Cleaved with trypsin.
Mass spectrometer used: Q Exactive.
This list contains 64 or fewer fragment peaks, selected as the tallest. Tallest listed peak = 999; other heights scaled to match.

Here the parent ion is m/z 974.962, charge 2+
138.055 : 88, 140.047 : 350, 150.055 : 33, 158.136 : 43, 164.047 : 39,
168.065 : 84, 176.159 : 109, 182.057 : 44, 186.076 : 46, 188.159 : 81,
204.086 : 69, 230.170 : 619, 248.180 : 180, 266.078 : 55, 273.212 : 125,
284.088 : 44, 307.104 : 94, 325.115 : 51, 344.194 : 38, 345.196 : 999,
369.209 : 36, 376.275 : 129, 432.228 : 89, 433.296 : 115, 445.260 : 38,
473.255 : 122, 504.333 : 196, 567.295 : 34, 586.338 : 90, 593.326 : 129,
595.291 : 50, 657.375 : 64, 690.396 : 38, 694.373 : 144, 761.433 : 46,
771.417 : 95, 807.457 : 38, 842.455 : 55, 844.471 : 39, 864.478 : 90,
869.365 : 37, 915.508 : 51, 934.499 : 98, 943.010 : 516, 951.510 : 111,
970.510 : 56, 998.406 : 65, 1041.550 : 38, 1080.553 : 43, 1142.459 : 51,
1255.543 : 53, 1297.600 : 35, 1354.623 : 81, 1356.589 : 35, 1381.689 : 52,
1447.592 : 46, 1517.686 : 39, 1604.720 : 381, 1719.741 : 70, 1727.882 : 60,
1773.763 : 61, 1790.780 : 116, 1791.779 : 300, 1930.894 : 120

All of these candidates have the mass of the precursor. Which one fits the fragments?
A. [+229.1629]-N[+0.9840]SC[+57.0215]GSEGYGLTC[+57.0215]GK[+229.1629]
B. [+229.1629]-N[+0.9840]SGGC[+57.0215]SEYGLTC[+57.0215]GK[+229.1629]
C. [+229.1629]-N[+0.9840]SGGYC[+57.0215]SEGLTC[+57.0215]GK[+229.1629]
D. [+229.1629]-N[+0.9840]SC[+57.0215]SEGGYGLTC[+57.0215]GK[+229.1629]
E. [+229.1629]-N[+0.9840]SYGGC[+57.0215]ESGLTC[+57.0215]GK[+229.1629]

E, namely [+229.1629]-N[+0.9840]SYGGC[+57.0215]ESGLTC[+57.0215]GK[+229.1629].

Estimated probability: 0.99
Peaks accounted for:
- 376.275: y1
- 433.296: y2
- 593.326: y3
- 694.373: y4
- 807.457: y5
- 864.478: y6
- 951.510: y7
- 1080.553: y8
- 1297.600: y10
- 1354.623: y11
- 1517.686: y12
- 1604.720: y13
- 345.196: b1
- 432.228: b2
- 595.291: b3
- 869.365: b6
- 998.406: b7
- 1142.459: b9
- 1255.543: b10
- 1356.589: b11
- 567.295: a3
- 230.170: cleaved tag